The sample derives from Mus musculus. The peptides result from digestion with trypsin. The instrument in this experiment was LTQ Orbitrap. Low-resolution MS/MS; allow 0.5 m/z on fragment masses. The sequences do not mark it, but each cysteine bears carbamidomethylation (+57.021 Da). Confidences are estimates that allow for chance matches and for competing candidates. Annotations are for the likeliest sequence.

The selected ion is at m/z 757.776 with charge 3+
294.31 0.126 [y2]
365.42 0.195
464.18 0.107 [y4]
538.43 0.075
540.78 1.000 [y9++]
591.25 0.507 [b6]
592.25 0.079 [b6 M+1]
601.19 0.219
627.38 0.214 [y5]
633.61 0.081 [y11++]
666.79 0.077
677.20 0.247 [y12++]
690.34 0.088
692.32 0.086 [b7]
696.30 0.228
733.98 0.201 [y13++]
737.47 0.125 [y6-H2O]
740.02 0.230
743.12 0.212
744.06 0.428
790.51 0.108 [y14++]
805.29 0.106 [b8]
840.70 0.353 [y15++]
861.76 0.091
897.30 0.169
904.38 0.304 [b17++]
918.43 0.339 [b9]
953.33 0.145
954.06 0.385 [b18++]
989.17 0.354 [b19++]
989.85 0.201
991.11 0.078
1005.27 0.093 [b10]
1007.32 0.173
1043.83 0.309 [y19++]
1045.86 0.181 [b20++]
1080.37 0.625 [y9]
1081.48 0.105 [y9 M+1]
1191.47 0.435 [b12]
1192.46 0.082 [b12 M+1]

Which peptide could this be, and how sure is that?
LAPPLVTLLSGEPEVQYVALR[+6.0201] 0.99

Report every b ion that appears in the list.
b6, b7, b8, b9, b10, b12, b17, b18, b19 and b20.